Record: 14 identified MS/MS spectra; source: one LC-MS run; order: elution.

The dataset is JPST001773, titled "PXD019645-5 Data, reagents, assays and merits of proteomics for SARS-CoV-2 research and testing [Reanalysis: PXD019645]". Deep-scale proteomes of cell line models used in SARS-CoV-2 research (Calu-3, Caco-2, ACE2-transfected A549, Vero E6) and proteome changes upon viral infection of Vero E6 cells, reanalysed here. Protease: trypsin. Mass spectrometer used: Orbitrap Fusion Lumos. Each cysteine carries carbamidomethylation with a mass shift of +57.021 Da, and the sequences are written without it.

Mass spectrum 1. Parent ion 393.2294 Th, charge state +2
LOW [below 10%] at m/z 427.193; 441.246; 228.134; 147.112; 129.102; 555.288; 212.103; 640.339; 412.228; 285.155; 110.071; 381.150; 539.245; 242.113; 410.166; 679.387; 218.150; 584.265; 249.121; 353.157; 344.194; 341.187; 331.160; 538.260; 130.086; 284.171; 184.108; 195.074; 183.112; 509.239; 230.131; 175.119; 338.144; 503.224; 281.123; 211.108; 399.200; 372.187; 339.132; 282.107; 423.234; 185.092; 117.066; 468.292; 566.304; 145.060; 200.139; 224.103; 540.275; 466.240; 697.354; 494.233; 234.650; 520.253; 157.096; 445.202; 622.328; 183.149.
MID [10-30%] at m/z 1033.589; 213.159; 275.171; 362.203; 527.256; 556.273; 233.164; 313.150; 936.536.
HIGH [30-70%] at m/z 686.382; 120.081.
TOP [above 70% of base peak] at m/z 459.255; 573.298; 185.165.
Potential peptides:
1. VLNPSGAK (confident)
Formula: C34H60N10O11 | Precursor mass error: -0.1 ppm
What each peak is: 459.255: y5+, 573.298: y6+, 185.165: a2+, 686.382: y7+, 213.159: b2+, 275.171: y3+, 362.203: y4+, 556.273: y6-NH3+, 313.150: PSGA internal, 441.246: y5-H2O+, 228.134: LN internal, 147.112: y1+, 129.102: y1-H2O+, 555.288: y6-H2O+, 212.103: NP internal, 242.113: PSG internal, 218.150: y2+, 344.194: y4-H2O+, 130.086: y1-NH3+, 184.108: NP-CO internal, 230.131: y5++, 185.092: PS internal, 117.066: SG-CO internal, 145.060: SG internal, 200.139: y2-H2O+, 224.103: PSG-H2O internal, 157.096: PS-CO internal

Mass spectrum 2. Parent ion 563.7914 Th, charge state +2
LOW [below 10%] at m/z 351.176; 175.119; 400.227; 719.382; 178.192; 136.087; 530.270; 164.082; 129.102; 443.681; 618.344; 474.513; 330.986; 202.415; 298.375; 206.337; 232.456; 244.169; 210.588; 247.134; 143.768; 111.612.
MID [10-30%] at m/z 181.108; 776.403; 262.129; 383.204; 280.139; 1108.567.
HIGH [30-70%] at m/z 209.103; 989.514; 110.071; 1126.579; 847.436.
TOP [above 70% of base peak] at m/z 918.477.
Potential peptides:
1. HAAAGTAFPQR (confident)
Formula: C49H75N17O14 | Precursor mass error: +0.3 ppm
What each peak is: 918.477: y9+, 209.103: b2+, 989.514: y10+, 110.071: imm H, 1126.579: precursor+, 847.436: y8+, 181.108: a2+, 776.403: y7+, 262.129: b3-H2O+, 383.204: y3-NH3+, 280.139: b3+, 351.176: b4+, 175.119: y1+, 400.227: y3+, 719.382: y6+, 530.270: y4-NH3+

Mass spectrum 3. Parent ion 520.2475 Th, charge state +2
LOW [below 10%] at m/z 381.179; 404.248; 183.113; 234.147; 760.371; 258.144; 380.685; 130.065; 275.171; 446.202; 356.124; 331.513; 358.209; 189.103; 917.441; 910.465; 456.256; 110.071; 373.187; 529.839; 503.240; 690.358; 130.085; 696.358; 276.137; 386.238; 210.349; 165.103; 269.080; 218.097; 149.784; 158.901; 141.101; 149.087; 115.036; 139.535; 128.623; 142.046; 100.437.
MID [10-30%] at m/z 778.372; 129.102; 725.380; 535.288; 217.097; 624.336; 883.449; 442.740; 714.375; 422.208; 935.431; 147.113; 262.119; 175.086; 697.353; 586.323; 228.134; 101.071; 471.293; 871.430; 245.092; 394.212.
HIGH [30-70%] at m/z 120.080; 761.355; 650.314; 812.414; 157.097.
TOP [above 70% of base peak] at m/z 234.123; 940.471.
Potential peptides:
1. NFQDIM(+15.99)QK (confident)
Formula: C44H70N12O15S | Precursor mass error: +0.0 ppm
What each peak is: 234.123: a2+, 120.080: imm F, 761.355: y6-NH3+, 650.314: y5+, 778.372: y6+, 129.102: y1-H2O+, 535.288: y4+, 714.375: y6-CH4SO+, 422.208: y3+, 147.113: y1+, 262.119: b2+, 101.071: imm Q, 471.293: y4-CH4SO+, 245.092: b2-NH3+, 381.179: y6-NH3++, 760.371: y6-H2O+, 258.144: y2-NH3+, 380.685: y6-H2O++, 275.171: y2+, 358.209: y3-CH4SO+, 130.085: y1-NH3+

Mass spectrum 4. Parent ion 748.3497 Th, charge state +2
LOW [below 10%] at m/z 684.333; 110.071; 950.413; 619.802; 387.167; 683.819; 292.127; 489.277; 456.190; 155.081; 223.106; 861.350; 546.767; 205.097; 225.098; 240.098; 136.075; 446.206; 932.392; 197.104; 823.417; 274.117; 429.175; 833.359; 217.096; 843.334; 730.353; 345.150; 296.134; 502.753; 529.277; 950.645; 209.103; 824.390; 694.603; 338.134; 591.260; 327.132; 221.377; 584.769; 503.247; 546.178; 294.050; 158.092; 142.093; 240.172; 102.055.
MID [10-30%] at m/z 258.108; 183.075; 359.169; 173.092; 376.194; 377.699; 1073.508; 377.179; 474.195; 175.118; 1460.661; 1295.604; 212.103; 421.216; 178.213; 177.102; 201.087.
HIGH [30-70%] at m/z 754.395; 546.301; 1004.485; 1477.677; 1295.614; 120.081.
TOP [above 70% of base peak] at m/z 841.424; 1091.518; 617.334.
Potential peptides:
1. EAGFSYSHAGLSNR (confident)
Formula: C64H94N20O22 | Precursor mass error: -0.2 ppm
What each peak is: 841.424: y8+, 1091.518: y10+, 617.334: y6+, 754.395: y7+, 546.301: y5+, 1004.485: y9+, 1295.614: y12+, 120.081: imm F, 258.108: b3+, 183.075: b2-H2O+, 359.169: y3-NH3+, 173.092: a2+, 376.194: y3+, 377.699: y7++, 1073.508: y10-H2O+, 474.195: b5-H2O+, 175.118: y1+, 421.216: y8++, 177.102: GF-CO internal, 201.087: b2+, 110.071: imm H, 950.413: b9+, 619.802: y11++, 387.167: b4-H2O+, 683.819: y13++, 292.127: GFS internal, 489.277: y4+, 861.350: b8-H2O+, 205.097: GF internal, 225.098: SH internal, 240.098: b3-H2O+, 136.075: imm Y, 932.392: b9-H2O+, 197.104: SH-CO internal, 823.417: y8-H2O+, 274.117: GFS-H2O internal, 296.134: SHA internal, 502.753: y9++, 529.277: y5-NH3+, 209.103: HA internal, 824.390: y8-NH3+, 338.134: SYS internal, 158.092: y1-NH3+, 102.055: a1+

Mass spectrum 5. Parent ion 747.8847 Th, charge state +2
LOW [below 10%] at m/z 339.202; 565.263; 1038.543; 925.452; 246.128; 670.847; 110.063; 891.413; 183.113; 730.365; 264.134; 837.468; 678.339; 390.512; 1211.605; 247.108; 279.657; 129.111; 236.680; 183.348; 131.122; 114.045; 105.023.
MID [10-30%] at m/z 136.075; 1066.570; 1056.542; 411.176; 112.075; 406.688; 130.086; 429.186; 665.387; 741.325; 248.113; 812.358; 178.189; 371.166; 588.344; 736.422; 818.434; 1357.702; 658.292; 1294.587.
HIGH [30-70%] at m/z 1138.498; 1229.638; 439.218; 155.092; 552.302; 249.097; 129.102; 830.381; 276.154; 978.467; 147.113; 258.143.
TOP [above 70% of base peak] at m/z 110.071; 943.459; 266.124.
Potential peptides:
1. HQYTQTAILYEK (confident)
Formula: C68H103N17O21 | Precursor mass error: +2.3 ppm
What each peak is: 110.071: imm H, 943.459: b8+, 266.124: b2+, 1229.638: y10+, 439.218: y3+, 552.302: y4+, 249.097: b2-NH3+, 129.102: y1-H2O+, 830.381: b7+, 276.154: y2+, 147.113: y1+, 258.143: y2-H2O+, 136.075: imm Y, 1066.570: y9+, 1056.542: b9+, 411.176: b3-H2O+, 406.688: b7-H2O++, 130.086: y1-NH3+, 429.186: b3+, 665.387: y5+, 741.325: b6-H2O+, 248.113: b2-H2O+, 812.358: b7-H2O+, 371.166: b6-H2O++, 736.422: y6+, 1357.702: y11+, 658.292: b5+, 1038.543: b9-H2O+, 925.452: b8-H2O+, 837.468: y7+

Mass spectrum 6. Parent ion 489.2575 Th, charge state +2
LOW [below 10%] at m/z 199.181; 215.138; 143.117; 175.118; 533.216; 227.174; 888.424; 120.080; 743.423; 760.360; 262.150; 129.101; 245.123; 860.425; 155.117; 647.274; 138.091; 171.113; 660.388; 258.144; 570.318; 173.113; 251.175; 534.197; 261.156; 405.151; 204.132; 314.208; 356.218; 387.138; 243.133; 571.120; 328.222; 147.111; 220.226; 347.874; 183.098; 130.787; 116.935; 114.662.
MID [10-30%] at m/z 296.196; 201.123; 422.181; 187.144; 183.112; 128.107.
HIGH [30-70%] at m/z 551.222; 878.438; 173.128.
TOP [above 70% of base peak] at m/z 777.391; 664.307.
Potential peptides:
1. VTLLECSR (confident)
Formula: C40H72N12O14S | Precursor mass error: -0.7 ppm
What each peak is: 777.391: y6+, 664.307: y5+, 551.222: y4+, 878.438: y7+, 173.128: a2+, 296.196: b3-H2O+, 201.123: b2+, 422.181: y3+, 187.144: TL-CO internal, 183.112: b2-H2O+, 199.181: LL-CO internal, 215.138: TL internal, 175.118: y1+, 533.216: y4-H2O+, 227.174: LL internal, 760.360: y6-NH3+, 262.150: y2+, 245.123: y2-NH3+, 860.425: y7-H2O+, 647.274: y5-NH3+, 534.197: y4-NH3+, 405.151: y3-NH3+, 314.208: b3+, 356.218: LLE internal, 243.133: LE internal, 328.222: TLL internal

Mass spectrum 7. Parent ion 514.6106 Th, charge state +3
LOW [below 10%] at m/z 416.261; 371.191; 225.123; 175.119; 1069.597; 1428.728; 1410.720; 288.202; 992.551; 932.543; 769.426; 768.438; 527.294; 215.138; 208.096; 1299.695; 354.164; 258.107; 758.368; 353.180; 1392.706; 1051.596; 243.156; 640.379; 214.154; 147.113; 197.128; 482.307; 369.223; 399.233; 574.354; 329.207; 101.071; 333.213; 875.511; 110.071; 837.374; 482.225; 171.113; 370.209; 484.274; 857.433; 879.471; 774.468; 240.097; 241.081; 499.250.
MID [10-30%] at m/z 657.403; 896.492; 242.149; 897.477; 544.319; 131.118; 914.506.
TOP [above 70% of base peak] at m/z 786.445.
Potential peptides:
1. IETEHGTSILQSVK (probable)
Formula: C66H112N18O24 | Precursor mass error: +0.2 ppm
What each peak is: 225.123: b2-H2O+, 1069.597: y10+, 1428.728: y13+, 1410.720: y13-H2O+, 932.543: y9+, 215.138: a2+, 1299.695: y12+, 1051.596: y10-H2O+, 147.113: y1+, 574.354: y5+, 101.071: imm Q, 333.213: y3+, 875.511: y8+, 110.071: imm H, 837.374: b8-H2O+, 774.468: y7+

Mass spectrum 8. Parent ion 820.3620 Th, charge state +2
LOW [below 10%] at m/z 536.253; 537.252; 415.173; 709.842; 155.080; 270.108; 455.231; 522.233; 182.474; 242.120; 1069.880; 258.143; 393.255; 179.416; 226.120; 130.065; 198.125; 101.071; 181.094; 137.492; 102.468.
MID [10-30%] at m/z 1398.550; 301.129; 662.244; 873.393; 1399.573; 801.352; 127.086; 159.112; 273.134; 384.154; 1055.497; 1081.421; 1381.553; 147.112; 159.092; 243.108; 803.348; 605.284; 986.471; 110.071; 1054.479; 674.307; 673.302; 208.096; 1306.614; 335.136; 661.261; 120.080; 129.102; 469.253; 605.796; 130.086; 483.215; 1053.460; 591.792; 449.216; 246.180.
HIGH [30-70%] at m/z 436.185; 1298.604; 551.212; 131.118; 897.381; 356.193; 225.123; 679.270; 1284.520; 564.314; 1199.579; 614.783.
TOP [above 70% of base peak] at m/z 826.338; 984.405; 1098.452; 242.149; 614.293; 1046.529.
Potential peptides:
1. LQNWNSAFQDCEK (confident)
Formula: C70H102N20O24S | Precursor mass error: -0.1 ppm
What each peak is: 826.338: y6+, 984.405: y8+, 1098.452: y9+, 242.149: b2+, 436.185: y3+, 551.212: y4+, 897.381: y7+, 356.193: b3+, 225.123: b2-NH3+, 679.270: y5+, 1284.520: y10+, 301.129: NW internal, 662.244: y5-NH3+, 273.134: NW-CO internal, 1081.421: y9-NH3+, 1381.553: y11-NH3+, 147.112: y1+, 159.092: imm W, 243.108: QN internal, 661.261: y5-H2O+, 120.080: imm F, 129.102: y1-H2O+, 130.086: y1-NH3+, 415.173: NWN internal, 258.143: y2-H2O+, 101.071: imm Q

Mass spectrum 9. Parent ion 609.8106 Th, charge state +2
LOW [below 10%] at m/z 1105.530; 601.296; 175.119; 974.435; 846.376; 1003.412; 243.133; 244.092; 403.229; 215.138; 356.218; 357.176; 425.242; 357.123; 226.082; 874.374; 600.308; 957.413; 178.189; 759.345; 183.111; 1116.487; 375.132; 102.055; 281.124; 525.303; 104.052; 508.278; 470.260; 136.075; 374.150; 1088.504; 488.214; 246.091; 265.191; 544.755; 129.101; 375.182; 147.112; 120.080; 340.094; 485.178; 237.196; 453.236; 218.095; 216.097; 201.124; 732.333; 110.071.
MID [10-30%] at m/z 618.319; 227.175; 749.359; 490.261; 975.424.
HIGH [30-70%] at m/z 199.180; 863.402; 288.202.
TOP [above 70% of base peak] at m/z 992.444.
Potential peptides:
1. LLENMQSDLR (confident)
Formula: C50H87N15O18S | Precursor mass error: -0.6 ppm
What each peak is: 992.444: y8+, 199.180: a2+, 863.402: y7+, 288.202: y2+, 618.319: y5+, 227.175: b2+, 749.359: y6+, 490.261: y4+, 975.424: y8-NH3+, 1105.530: y9+, 601.296: b5+, 175.119: y1+, 974.435: y8-H2O+, 846.376: y7-NH3+, 243.133: LE internal, 244.092: EN internal, 403.229: y3+, 215.138: LE-CO internal, 356.218: b3+, 357.176: LEN internal, 357.123: ENM-H2O internal, 226.082: EN-H2O internal, 600.308: y5-H2O+, 375.132: ENM internal, 102.055: imm E, 104.052: imm M, 470.260: b4+, 374.150: NMQ internal, 1088.504: y9-NH3+, 488.214: y8-NH3++, 246.091: NM internal, 544.755: y9-NH3++, 375.182: y6++, 453.236: b4-NH3+, 218.095: NM-CO internal, 216.097: QS internal, 732.333: y6-NH3+

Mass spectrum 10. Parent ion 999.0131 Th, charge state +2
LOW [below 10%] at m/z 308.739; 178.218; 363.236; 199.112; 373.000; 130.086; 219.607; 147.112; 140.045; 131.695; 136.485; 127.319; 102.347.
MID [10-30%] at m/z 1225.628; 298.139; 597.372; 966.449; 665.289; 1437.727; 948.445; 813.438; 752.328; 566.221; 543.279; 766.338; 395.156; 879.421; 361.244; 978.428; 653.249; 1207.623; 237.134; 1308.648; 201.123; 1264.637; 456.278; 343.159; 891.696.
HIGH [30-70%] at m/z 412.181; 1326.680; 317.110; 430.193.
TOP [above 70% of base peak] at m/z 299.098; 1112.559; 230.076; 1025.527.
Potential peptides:
1. NDSLLQTLSPDSEHVTLK (confident)
Formula: C85H141N23O32 | Precursor mass error: +0.2 ppm
What each peak is: 299.098: b3-H2O+, 1112.559: y10+, 230.076: b2+, 1025.527: y9+, 412.181: b4-H2O+, 1326.680: y12+, 317.110: b3+, 430.193: b4+, 1225.628: y11+, 597.372: y5+, 665.289: PDSEHV internal, 1437.727: y13-NH3+, 813.438: y7+, 566.221: PDSEH internal, 543.279: b5+, 361.244: y3+, 1207.623: y11-H2O+, 237.134: HV internal, 201.123: SL internal, 456.278: LLQT internal, 130.086: y1-NH3+, 147.112: y1+

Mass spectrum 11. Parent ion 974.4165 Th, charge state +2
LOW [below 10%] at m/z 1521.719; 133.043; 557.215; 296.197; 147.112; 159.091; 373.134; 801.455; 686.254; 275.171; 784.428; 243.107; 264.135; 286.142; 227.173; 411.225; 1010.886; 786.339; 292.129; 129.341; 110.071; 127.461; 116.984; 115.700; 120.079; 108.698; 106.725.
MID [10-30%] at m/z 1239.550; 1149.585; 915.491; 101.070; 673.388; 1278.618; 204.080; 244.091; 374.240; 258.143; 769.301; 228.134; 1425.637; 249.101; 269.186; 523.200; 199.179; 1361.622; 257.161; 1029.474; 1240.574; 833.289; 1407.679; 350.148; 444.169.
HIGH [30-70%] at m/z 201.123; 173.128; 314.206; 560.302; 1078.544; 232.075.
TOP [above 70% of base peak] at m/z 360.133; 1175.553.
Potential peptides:
1. CAQYWPTDDQEM(+15.99)LFK (probable)
Formula: C86H122N20O28S2 | Precursor mass error: +0.3 ppm
What each peak is: 360.133: b3+, 1175.553: y10-CH4SO+, 232.075: b2+, 1239.550: y10+, 101.070: imm Q, 204.080: a2+, 1425.637: y11+, 523.200: b4+, 133.043: a1+, 557.215: PTDDQ internal, 147.112: y1+, 159.091: imm W, 373.134: DQE internal, 786.339: y12-NH3++, 120.079: imm F

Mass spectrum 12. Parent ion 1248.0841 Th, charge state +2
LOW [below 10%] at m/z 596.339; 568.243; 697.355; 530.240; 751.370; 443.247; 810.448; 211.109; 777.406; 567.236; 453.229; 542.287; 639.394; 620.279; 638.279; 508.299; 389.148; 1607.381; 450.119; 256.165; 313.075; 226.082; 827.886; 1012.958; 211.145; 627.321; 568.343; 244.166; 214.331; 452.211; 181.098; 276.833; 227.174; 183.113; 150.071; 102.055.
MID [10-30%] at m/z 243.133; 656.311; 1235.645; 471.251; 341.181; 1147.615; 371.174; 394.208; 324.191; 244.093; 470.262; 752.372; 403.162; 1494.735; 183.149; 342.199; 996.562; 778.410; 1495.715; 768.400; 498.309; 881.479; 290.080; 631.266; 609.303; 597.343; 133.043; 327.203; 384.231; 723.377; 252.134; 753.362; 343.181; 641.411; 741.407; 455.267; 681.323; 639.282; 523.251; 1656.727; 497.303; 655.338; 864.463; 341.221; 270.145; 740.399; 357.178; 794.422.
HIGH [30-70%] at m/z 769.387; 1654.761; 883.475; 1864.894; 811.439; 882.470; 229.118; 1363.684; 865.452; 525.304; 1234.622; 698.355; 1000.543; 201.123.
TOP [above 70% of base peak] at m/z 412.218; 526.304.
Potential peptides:
1. EVLECPICMESFTEEQLRPK (confident)
Formula: C106H171N27O36S3 | Precursor mass error: -0.2 ppm
What each peak is: 1654.761: y13+, 1864.894: y15+, 882.470: y7-NH3+, 229.118: b2+, 1363.684: y11+, 1234.622: y10+, 1000.543: y8+, 201.123: a2+, 471.251: b4+, 1147.615: y9+, 371.174: CPI internal, 324.191: b3-H2O+, 403.162: LEC internal, 1494.735: y12+, 342.199: b3+, 881.479: y7-H2O+, 631.266: b5+, 609.303: y10-NH3++, 133.043: imm C(cam), 641.411: y5+, 211.109: b2-H2O+, 453.229: b4-H2O+, 827.886: y13++, 1012.958: y16++, 244.166: y2+, 102.055: a1+

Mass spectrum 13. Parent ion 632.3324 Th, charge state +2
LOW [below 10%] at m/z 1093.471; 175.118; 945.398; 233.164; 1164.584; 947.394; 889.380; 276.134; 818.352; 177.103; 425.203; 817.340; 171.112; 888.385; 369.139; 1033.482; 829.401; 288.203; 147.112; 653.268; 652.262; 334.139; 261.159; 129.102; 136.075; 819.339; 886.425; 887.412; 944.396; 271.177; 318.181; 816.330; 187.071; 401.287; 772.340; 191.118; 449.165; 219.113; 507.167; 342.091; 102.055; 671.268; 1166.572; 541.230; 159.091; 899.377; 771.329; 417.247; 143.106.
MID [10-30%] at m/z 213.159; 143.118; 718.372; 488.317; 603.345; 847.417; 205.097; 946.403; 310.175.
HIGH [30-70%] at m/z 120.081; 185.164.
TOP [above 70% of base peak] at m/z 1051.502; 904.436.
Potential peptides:
1. VLFGEDDSLLR (confident)
Formula: C56H90N14O19 | Precursor mass error: -0.3 ppm
What each peak is: 1051.502: y9+, 904.436: y8+, 120.081: imm F, 185.164: a2+, 213.159: b2+, 718.372: y6+, 488.317: y4+, 603.345: y5+, 847.417: y7+, 205.097: FG internal, 175.118: y1+, 233.164: LF-CO internal, 1164.584: y10+, 177.103: FG-CO internal, 829.401: y7-H2O+, 288.203: y2+, 334.139: FGE internal, 261.159: LF internal, 886.425: y8-H2O+, 887.412: y8-NH3+, 271.177: y2-NH3+, 318.181: LFG internal, 187.071: GE internal, 401.287: y3+, 449.165: FGED internal, 102.055: imm E, 417.247: b4+

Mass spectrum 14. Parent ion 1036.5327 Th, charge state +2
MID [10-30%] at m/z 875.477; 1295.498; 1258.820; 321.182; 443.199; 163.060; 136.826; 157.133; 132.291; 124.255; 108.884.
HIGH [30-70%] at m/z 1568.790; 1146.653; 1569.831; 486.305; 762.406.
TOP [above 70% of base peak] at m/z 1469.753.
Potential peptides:
1. ALM(+15.99)TAVCYSAIIFETPLR (probable)
Formula: C93H150N22O27S2 | Precursor mass error: +1.3 ppm
What each peak is: 1469.753: y12+, 1568.790: y13+, 1146.653: y10+, 486.305: y4+, 762.406: y6+, 157.133: a2+